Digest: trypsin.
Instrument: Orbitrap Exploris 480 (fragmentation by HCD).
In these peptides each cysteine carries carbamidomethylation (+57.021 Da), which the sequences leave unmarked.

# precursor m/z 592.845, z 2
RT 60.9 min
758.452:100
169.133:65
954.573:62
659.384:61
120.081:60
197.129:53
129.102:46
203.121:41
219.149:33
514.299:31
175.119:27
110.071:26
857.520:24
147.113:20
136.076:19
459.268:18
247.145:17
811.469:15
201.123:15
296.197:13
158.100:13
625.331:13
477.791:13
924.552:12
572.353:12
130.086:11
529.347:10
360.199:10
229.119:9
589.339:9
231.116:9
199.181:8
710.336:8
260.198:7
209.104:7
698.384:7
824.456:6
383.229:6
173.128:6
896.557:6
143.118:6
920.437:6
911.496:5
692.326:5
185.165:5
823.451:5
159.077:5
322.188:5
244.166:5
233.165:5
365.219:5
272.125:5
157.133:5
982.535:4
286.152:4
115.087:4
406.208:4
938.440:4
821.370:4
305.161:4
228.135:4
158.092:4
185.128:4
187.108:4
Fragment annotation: {"758.452": "y7", "954.573": "y9", "659.384": "y6", "203.121": "a2", "175.119": "y1", "857.520": "y8", "459.268": "y4", "296.197": "internal-VPV", "477.791": "y9^2", "572.353": "y5", "360.199": "y3", "231.116": "b2", "383.229": "internal-PVVS", "286.152": "y2-17", "158.092": "y1-17"}
Peptide call: MVPVVSIVGQR
Assignment confidence: secure, 99%
Modified residues: none
Theoretical neutral mass: 1183.6747 Da
Backbone bonds with an ion: 8 of 10
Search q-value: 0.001
Observed mass: 1183.675 Da
Order taken from the database: M1-V2, G9-Q10